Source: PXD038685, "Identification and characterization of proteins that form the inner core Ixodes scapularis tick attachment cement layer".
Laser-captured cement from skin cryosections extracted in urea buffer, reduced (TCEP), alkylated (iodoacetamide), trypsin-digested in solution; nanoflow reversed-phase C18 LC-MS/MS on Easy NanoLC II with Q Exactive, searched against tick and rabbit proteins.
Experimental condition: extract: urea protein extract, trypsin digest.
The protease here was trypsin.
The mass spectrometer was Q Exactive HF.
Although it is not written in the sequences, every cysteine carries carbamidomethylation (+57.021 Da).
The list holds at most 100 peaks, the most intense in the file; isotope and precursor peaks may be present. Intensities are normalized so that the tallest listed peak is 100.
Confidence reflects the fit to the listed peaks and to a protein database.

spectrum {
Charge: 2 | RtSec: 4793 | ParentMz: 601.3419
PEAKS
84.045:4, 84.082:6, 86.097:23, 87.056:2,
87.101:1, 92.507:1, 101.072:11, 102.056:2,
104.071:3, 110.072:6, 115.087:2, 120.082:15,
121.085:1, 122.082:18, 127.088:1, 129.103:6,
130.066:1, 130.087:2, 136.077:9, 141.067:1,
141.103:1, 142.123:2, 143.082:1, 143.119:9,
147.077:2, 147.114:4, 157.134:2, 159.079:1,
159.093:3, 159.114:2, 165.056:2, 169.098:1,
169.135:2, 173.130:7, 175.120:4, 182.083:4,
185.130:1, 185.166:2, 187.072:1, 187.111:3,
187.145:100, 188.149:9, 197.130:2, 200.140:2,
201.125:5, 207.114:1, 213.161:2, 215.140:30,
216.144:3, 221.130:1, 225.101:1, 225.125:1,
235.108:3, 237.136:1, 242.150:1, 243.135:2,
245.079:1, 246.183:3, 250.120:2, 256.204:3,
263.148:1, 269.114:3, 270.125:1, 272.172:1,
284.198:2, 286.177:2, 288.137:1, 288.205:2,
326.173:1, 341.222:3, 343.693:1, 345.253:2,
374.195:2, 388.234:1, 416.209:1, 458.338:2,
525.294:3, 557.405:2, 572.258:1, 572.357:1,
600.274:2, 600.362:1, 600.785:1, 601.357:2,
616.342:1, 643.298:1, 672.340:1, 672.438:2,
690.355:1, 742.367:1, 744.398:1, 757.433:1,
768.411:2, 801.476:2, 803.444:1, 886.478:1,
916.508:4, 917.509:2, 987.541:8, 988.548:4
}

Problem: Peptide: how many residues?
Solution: Length: 11 residues.

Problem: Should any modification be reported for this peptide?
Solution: Nope.

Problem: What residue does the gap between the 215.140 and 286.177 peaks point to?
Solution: The distance between the peaks is 71.037, which fits the residue mass of alanine (A), 71.037.

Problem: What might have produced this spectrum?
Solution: TLADEDVLVVK
Probability correct: 99%

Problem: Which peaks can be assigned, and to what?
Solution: 147.114 -> y1, 246.183 -> y2, 345.253 -> y3, 458.338 -> y4, 557.405 -> y5, 672.438 -> y6, 801.476 -> y7, 916.508 -> y8, 987.541 -> y9, 215.140 -> b2, 286.177 -> b3, 129.103 -> y1-H2O, 130.087 -> y1-NH3, 197.130 -> b2-H2O, 187.145 -> a2, 157.134 -> int(LA-CO), 159.079 -> int(AD-CO), 185.130 -> int(LA), 185.166 -> int(VL-CO), 187.072 -> int(AD), 213.161 -> int(VL), 245.079 -> int(DE), 84.045 -> Imm-E-H2O, 84.082 -> Imm-K-NH3, 86.097 -> Imm-L/I, 102.056 -> Imm-E, 87.101 -> Imm-L/I+i, 188.149 -> a2+i, 216.144 -> b2+i, 917.509 -> y8+i, 988.548 -> y9+i

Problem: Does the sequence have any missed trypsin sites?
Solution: No missed sites.